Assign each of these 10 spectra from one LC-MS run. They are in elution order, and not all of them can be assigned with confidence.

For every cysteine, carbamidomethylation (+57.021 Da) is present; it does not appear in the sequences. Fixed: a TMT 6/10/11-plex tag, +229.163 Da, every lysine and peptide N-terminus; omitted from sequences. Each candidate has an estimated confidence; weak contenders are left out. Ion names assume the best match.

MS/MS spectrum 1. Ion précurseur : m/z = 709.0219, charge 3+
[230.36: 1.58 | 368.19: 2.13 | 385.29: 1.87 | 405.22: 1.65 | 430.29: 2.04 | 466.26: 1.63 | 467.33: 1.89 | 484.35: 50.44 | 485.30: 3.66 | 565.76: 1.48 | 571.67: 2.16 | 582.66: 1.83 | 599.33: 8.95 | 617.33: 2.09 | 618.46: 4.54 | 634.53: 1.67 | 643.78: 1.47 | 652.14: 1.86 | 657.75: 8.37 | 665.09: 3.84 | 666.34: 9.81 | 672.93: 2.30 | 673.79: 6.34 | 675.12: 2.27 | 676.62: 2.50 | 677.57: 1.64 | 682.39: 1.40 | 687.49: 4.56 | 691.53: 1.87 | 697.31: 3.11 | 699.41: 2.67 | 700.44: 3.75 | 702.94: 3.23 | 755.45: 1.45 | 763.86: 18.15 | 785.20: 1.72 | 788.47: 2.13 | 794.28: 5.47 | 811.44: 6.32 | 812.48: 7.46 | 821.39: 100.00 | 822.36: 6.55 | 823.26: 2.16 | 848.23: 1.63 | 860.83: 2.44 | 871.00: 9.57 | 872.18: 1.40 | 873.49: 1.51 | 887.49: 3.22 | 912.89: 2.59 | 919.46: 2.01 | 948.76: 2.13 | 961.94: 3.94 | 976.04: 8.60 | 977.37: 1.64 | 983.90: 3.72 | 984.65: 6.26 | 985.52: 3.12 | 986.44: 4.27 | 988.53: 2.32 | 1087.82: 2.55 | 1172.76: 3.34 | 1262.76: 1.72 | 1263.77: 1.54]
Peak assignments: y4 at 484.35; y5 +D at 599.33; y7 +PD at 811.44; y11++ at 666.34; y15++ at 912.89; b5 at 794.28; b11++ at 763.86; b12++ +D at 821.39; b13++ +V at 871.00; b14++ +P at 919.46; b15++ +L at 976.04; y3-NH3 at 368.19; b12-H2O++ at 812.48; y4 iso1 at 485.30
Best candidate: ASW[Trp->Kynurenin]SENSYRPDDVPLR
Estimated confidence: 0.85
Alternatives: nothing close
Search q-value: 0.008; Source protein: CRE-TAG-53 protein (PAPYR_2922, A0ABQ8UND7); Location: 242-257

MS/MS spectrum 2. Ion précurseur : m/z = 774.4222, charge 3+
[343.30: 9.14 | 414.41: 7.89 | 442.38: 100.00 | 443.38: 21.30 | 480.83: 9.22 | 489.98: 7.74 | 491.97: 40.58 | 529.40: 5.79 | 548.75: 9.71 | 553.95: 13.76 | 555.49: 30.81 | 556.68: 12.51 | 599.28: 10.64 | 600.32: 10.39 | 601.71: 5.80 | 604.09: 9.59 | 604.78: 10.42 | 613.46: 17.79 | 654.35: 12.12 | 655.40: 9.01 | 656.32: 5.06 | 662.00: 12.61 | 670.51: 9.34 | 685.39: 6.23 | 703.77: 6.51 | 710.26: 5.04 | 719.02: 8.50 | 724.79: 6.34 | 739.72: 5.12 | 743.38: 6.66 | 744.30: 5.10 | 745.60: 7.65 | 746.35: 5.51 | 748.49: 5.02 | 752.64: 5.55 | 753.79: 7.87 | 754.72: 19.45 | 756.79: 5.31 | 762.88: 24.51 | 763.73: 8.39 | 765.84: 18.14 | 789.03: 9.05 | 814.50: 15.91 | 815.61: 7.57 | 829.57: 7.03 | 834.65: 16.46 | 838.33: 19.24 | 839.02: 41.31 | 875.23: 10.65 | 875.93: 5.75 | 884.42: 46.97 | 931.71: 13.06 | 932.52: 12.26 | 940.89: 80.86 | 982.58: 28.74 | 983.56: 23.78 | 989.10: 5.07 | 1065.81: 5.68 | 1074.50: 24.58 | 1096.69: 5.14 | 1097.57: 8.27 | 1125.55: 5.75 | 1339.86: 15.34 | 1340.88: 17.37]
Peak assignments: y4 at 442.38; y5 +L at 555.49; y6 +V at 654.35; y7 +C at 814.50; y9 +PA at 982.58; y9++ at 491.97; y10 +N at 1096.69; y10++ at 548.75; y11++ +T at 599.28; b1 +I at 343.30; b2 +A at 414.41; b10++ at 613.46; b11 +N at 1339.86; b11++ at 670.51; b12++ +P at 719.02; b13++ +A at 754.72; b14++ +C at 834.65; b15++ +V at 884.42; b16++ +L at 940.89; b17++ +P at 989.10; b19++ +AV at 1074.50; b13-H2O++ at 745.60; b15-H2O++ at 875.23; b16-H2O++ at 931.71; y4 iso1 at 443.38; y5 iso1 at 556.68; y7 iso1 at 815.61
Best candidate: IAQ[Deamidated]GPPTTQTNPACVLPAVR
Estimated confidence: 0.65
Alternatives: IAQGPPTTQ[Deamidated]TNPACVLPAVR (confidence 0.25)
The peaks do not settle the modification site.

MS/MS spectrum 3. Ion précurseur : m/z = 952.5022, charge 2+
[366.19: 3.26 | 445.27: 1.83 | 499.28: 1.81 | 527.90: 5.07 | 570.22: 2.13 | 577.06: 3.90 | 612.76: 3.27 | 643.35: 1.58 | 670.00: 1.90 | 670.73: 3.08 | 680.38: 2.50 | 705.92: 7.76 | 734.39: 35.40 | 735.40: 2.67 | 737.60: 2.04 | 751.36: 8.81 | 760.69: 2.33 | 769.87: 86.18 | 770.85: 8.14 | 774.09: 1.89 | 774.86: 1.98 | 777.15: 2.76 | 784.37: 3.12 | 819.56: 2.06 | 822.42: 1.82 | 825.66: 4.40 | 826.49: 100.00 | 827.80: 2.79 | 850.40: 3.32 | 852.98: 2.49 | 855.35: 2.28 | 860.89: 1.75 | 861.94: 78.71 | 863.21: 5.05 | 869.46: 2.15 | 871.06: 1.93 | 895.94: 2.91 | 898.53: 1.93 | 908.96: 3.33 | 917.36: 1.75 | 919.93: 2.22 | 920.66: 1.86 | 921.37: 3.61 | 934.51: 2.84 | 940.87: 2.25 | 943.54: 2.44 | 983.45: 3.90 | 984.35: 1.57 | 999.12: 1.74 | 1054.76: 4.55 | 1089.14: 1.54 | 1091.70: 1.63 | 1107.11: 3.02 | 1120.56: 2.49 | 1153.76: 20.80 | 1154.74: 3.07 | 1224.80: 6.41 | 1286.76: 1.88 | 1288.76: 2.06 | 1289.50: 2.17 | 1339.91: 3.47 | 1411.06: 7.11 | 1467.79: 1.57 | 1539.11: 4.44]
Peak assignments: y3 +IAY at 366.19; y7 at 680.38; y8 +A at 751.36; y9 +V at 850.40; y10 +A at 921.37; y12 +AQ at 1120.56; b5 at 784.37; b6 +A at 855.35; b7 +Q at 983.45; b8 +A at 1054.76; b9 +V at 1153.76; b10 +A at 1224.80; b11 +D at 1339.91; b13 +AG at 1467.79; parent-H2O++ at 943.54; b7 iso1 at 984.35; b9 iso1 at 1154.74
Best candidate: QSPELAQAVADAGAIAY
Estimated confidence: 0.90
Alternatives: nothing close
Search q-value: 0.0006; Source protein: Sperm-associated antigen 6 (PAPYR_1428, A0ABQ8USW8); Location: 196-212; Termini: one end was not made by the enzyme

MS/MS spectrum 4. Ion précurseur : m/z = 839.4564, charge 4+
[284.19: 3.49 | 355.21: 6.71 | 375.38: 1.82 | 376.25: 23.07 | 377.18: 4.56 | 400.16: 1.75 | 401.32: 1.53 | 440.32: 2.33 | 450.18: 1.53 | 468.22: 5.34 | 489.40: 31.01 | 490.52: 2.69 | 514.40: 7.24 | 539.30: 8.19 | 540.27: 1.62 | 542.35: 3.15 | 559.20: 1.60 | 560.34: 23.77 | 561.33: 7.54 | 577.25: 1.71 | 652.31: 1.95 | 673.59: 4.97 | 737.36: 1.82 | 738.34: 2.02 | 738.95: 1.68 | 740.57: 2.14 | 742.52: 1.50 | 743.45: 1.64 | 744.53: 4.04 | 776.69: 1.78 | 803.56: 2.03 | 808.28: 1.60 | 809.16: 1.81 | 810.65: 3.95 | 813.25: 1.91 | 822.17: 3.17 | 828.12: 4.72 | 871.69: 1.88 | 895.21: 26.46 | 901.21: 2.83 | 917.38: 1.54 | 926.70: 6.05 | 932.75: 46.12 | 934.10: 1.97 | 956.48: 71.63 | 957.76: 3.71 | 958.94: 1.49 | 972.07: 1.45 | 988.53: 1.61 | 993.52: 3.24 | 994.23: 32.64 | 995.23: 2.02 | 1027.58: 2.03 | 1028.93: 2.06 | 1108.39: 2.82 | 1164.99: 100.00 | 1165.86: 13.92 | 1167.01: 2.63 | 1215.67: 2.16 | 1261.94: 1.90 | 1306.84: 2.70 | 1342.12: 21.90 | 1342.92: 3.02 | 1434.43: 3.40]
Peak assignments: y1 +K at 376.25; y2 +L at 489.40; y3 +A at 560.34; y4 +I at 673.59; y5 +A at 744.53; y8 +PAD at 1027.58; y8++ at 514.40; y14++ at 803.56; y19+++ at 740.57; y21+++ +PL at 810.65; b6 at 926.70; b18++ at 1108.39; b19++ +L at 1164.99; b23++ at 1342.12; y3-H2O at 542.35; b2-NH3 at 440.32; y1 iso1 at 377.18; y2 iso1 at 490.52; y3 iso1 at 561.33
Best candidate: LNQLN[Deamidated]LPLYDGDYEAAHGLPADAIALK
Estimated confidence: 0.40
Alternatives: LN[Deamidated]QLNLPLYDGDYEAAHGLPADAIALK (confidence 0.30); LNQ[Deamidated]LNLPLYDGDYEAAHGLPADAIALK (confidence 0.25)
The peaks do not settle the modification site.
Source protein: NADPH-dependent oxidoreductase (PAPYR_896, A0ABQ8UXJ1); Location: 40-66

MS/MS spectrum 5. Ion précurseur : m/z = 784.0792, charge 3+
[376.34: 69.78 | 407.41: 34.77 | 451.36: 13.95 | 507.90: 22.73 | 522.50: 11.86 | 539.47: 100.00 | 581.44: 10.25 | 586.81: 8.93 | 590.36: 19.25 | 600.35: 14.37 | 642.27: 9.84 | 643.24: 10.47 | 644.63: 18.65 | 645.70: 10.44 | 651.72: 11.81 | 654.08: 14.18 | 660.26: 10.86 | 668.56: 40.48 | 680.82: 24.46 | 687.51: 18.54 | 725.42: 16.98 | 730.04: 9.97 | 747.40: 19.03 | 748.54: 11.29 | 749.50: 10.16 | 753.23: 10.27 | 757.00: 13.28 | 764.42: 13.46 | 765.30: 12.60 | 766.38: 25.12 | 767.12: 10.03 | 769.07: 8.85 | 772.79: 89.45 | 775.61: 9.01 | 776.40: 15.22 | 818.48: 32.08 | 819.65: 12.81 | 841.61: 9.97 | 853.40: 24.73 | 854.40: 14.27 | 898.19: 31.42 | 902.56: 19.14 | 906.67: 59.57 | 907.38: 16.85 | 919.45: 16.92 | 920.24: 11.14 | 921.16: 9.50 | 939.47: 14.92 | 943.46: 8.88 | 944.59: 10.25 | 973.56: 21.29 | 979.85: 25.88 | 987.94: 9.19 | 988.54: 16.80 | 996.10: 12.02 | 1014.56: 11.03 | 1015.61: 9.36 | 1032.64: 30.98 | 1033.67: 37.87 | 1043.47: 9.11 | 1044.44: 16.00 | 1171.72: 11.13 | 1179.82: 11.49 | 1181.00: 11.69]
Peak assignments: y1 +K at 376.34; y2 +Y at 539.47; y3 +E at 668.56; y5 +AN at 853.40; y6 +W[Trp->Kynurenin] at 1043.47; y7 +Q at 1171.72; y10++ +TIM[Oxidation] at 767.12; b4 at 600.35; b5 +F at 747.40; b6 +A at 818.48; b7 +T at 919.45; b8 +I at 1032.64; b9 +M[Oxidation] at 1179.82; b9++ at 590.36; b14++ at 906.67; b15++ +Y at 987.94; y4-H2O at 764.42; b5 iso1 at 748.54; b6 iso1 at 819.65; y5 iso1 at 854.40
Best candidate: LEGAFATIM[Oxidation]QW[Trp->Kynurenin]ANEYK
Estimated confidence: 0.90
Alternatives: nothing close
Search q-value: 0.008; Source protein: pyruvate, phosphate dikinase (PAPYR_9710, A0ABQ8UCJ7); Location: 566-581

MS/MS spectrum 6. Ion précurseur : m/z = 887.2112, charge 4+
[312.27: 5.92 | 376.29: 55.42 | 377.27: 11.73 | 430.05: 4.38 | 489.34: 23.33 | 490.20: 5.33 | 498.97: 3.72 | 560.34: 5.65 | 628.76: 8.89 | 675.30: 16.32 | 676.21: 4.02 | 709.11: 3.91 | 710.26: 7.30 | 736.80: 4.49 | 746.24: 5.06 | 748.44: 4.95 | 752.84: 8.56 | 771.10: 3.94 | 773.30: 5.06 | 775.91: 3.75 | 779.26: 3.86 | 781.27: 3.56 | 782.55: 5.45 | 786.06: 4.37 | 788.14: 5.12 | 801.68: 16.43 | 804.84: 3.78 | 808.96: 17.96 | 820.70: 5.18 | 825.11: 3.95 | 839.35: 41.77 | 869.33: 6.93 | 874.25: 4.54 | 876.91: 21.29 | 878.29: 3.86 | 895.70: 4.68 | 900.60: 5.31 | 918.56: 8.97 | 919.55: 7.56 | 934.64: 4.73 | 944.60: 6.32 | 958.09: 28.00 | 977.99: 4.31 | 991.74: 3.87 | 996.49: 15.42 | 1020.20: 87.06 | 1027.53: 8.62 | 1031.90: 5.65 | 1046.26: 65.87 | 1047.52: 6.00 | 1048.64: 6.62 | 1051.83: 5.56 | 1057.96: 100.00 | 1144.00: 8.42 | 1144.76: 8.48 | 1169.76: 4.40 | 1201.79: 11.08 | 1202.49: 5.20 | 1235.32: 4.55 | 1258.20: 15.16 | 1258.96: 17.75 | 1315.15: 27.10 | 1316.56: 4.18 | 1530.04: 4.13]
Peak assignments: y1 +K at 376.29; y2 +I at 489.34; y3 +A at 560.34; y4 +D at 675.30; y7 +GDA at 918.56; y9 +IL at 1144.76; b7 at 996.49; b9++ +FL at 628.76; b17++ at 1046.26; b19++ +PV at 1144.00; b20++ +D at 1201.79; b21++ +I at 1258.20; b22++ +L at 1315.15; y7-H2O at 900.60; b15-H2O++ at 944.60; y1 iso1 at 377.27; y2 iso1 at 490.20; y4 iso1 at 676.21
Best candidate: AM[Oxidation]AEFNSFLPAAWSHANPVDILGDADAIK
Estimated confidence: 0.90
Alternatives: nothing close
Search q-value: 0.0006; Source protein: Acetyl-CoA synthetase (PAPYR_1269, A0ABQ8UX06); Location: 464-492; Termini: one end was not made by the enzyme

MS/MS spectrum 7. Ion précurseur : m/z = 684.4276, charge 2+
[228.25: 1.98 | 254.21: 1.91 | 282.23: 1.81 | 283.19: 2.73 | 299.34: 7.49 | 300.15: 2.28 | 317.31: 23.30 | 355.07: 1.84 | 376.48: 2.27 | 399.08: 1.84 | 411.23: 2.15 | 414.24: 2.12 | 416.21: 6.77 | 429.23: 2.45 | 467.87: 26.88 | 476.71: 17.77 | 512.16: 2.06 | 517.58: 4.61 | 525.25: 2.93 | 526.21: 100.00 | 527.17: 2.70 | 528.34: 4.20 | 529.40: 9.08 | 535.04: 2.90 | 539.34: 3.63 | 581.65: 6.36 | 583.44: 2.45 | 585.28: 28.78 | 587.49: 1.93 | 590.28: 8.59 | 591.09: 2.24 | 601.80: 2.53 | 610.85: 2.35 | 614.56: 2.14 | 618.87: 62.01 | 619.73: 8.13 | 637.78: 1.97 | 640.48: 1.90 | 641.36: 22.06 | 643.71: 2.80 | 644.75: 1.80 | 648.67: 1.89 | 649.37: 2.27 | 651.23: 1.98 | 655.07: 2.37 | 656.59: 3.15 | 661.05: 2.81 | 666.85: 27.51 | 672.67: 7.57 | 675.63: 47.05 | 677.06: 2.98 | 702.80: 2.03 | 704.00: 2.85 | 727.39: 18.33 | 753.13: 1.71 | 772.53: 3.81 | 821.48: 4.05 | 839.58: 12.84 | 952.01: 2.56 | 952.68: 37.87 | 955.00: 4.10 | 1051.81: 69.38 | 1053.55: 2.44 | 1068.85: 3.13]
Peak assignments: y3 +QGL at 317.31; y4 +V at 416.21; y5 +L at 529.40; y7 +PT at 727.39; b2 +LA at 414.24; b3 +N at 528.34; b4 +L at 641.36; b6 +PT at 839.58; b7 +L at 952.68; b8 +V at 1051.81; y3-H2O at 299.34; b6-H2O at 821.48; parent-H2O++ at 675.63
Best candidate: LANLPTLVQGL
Estimated confidence: 0.99
Alternatives: nothing close
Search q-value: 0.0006; Source protein: Importin subunit alpha (PAPYR_148, A0ABQ8UV00); Location: 75-85; Termini: one end was not made by the enzyme

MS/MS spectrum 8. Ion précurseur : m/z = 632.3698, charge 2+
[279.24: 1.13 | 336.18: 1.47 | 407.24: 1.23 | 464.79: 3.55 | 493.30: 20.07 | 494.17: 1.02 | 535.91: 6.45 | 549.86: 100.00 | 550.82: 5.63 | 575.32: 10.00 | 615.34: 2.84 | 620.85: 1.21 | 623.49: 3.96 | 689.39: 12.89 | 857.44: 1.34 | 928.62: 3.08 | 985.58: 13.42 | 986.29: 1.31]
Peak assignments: y2 +IF at 279.24; y3 +G at 336.18; y4 +A at 407.24; y6 +PA at 575.32; b5 at 689.39; b7 +PA at 857.44; b8 +A at 928.62; b9 +G at 985.58; parent-H2O++ at 623.49
Best candidate: AAFGLPAAGIF
Estimated confidence: 0.90
Alternatives: nothing close
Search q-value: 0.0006; Source protein: Lupus brain antigen (PAPYR_5021, A0ABQ8UKL9); Location: 2436-2446; Termini: one end was not made by the enzyme

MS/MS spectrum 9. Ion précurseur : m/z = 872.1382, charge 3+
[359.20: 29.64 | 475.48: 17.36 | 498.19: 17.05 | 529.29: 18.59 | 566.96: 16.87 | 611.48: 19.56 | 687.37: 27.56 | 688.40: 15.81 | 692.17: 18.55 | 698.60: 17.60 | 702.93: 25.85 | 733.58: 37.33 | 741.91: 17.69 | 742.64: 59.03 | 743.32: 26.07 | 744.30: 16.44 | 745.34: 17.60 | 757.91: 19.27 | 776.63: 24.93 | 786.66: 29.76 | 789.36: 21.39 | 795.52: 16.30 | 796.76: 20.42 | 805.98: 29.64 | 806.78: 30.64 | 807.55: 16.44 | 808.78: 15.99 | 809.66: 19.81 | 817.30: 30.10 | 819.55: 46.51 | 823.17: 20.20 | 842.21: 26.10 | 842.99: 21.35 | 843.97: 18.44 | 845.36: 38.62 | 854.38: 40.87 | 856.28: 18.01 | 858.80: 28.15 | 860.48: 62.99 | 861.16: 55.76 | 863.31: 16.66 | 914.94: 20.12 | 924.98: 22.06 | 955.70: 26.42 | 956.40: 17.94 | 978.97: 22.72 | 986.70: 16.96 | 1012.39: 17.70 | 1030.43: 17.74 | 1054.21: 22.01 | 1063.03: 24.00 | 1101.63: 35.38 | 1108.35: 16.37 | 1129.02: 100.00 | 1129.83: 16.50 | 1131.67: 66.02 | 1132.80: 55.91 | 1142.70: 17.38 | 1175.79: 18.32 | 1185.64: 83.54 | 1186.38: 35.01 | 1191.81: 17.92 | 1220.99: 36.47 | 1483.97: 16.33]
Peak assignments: y3 +LAR at 359.20; y6 +SQL at 687.37; y9 +AEV at 986.70; y10 +D at 1101.63; y14++ at 742.64; y21++ at 1108.35; b6 at 860.48; b9 +LGT at 1131.67; b13++ at 757.91; b16++ +DAE at 914.94; b20++ at 1129.02; b22++ +LA at 1220.99; b5-H2O at 743.32; b14-H2O++ at 805.98; b19-H2O++ at 1063.03; y6 iso1 at 688.40; b5-H2O iso1 at 744.30; b9 iso1 at 1132.80
Best candidate: GLVDM[Oxidation]VLGTPADVDAEVSQLLAR
Estimated confidence: 0.90
Alternatives: nothing close
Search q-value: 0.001; Source protein: Narbonolide/10-deoxymethynolide synthase PikA1 (PAPYR_8948, A0ABQ8U9J5); Location: 6329-6351; Termini: one end was not made by the enzyme

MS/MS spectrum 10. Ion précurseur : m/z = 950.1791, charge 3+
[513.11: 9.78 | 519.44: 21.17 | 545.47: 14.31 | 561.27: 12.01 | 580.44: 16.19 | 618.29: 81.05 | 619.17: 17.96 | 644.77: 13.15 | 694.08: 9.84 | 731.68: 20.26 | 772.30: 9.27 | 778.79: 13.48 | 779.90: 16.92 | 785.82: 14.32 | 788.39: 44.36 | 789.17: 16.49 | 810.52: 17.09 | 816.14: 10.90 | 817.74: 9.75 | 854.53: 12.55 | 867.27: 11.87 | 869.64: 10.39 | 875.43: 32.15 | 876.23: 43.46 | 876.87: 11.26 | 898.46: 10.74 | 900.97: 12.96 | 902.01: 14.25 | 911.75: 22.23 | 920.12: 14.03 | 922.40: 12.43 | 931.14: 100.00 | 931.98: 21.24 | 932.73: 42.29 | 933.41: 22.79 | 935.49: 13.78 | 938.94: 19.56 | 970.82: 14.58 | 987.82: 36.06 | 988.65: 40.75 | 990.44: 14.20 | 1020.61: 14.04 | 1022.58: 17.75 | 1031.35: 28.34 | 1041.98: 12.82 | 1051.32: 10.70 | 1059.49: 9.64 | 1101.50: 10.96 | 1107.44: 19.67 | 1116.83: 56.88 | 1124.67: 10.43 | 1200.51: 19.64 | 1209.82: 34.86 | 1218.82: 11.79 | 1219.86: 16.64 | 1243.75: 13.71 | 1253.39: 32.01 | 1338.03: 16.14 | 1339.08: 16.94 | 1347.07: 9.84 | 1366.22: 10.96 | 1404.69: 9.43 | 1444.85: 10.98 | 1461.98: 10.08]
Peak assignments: y5 at 618.29; y7 +GI at 788.39; y8 +S at 875.43; y9 +I at 988.65; y14 at 1444.85; y16++ +SV at 816.14; b3 +FAA at 519.44; b7 at 1020.61; b9 +VV at 1218.82; b11 +SV at 1404.69; b12 +G at 1461.98; b14++ +DG at 817.74; b16++ +NI at 931.14; b17++ +I at 987.82; b18++ +S at 1031.35; b24++ at 1338.03; b12++ or y6 at 731.68; b19++ or y20++ at 1059.49; y5 iso1 at 619.17
Best candidate: FAAPDW[Trp->Kynurenin]VVVSVGDGNIISGIWSGLR
Estimated confidence: 0.80
Alternatives: nothing close

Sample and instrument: Species of origin: Paratrimastix pyriformis. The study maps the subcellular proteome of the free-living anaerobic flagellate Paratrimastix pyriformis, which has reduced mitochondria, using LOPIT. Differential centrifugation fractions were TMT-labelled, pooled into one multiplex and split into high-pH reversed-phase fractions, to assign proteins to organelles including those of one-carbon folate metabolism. Experimental condition: material: cells; tmt channels: differential centrifugation subcellular fractions (LOPIT). The proteins were cleaved with trypsin. Mass spectrometer Orbitrap Fusion, fragmentation CID. Fragment tolerance: 0.5 m/z.